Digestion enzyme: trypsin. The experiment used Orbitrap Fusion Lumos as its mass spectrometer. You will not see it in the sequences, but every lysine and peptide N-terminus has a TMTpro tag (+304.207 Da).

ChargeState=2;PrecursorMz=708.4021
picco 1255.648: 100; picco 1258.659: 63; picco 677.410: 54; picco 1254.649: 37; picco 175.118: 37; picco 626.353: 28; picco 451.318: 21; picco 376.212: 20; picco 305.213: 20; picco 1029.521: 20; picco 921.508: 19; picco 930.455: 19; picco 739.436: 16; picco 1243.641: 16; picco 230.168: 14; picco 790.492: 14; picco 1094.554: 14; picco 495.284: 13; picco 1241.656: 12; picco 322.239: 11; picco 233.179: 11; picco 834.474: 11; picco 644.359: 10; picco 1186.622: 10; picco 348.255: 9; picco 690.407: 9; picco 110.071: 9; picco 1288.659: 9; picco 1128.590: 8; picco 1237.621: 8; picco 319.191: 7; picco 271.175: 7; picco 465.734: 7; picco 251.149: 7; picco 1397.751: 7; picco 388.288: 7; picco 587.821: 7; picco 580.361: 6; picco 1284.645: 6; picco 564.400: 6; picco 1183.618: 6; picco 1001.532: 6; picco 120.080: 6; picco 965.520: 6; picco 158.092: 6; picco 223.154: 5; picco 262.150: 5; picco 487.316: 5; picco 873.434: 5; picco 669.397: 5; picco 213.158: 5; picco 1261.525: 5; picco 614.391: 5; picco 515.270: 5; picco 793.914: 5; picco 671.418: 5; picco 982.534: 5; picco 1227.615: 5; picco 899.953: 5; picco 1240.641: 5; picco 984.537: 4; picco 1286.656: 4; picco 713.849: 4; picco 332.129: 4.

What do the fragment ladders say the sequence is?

The precursor has m/z 708.4021 and charge 2+, which gives a neutral mass of 1414.790 Da.

y ladder from the C-terminus, baseline water + proton = 19.018:
y1 175.118: +156.100 = R
y 614.391: +439.273 = a gap, left open
y 671.418: +57.027 = G
y 834.474: +163.056 = Y
y 921.508: +87.034 = S
Last y ion to whole peptide (MH+): 494.29 = W(+3.99) with the terminal +304.21

From the N-terminus, the b series, with one proton (1.007) as its origin:
b1 495.284: +494.277 = W(+3.99) with the terminal +304.21
b 873.434: +378.150 = a gap, left open
b 930.455: +57.021 = G
b 1029.521: +99.066 = V
b 1128.590: +99.069 = V
(MH+ - H2O) less the final b ion: 269.20 = a gap (could be L/I + R, in either order)

Across the two ladders, b 873.434 to the complement of y 614.391: 71.02 = A
Across the two ladders, b 1128.590 to the complement of y 175.118: 113.10 = L/I

Sequence matched: W[+3.9949]SYGAGVVLR (theoretical mass 1414.789 Da). Note that the steps do not separate L from I.

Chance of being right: 90%
Fragment ions: 175.12 [y(1)] | 305.21 [cleaved tag] | 1029.52 [b(7)] | 921.51 [y(9)] | 930.46 [b(6)] | 495.28 [b(1)] | 834.47 [y(8)] | 1128.59 [b(8)] | 271.18 [y(2)-NH3] | 1001.53 [a(7)] | 158.09 [y(1)-NH3] | 873.43 [b(5)] | 614.39 [y(6)] | 671.42 [y(7)]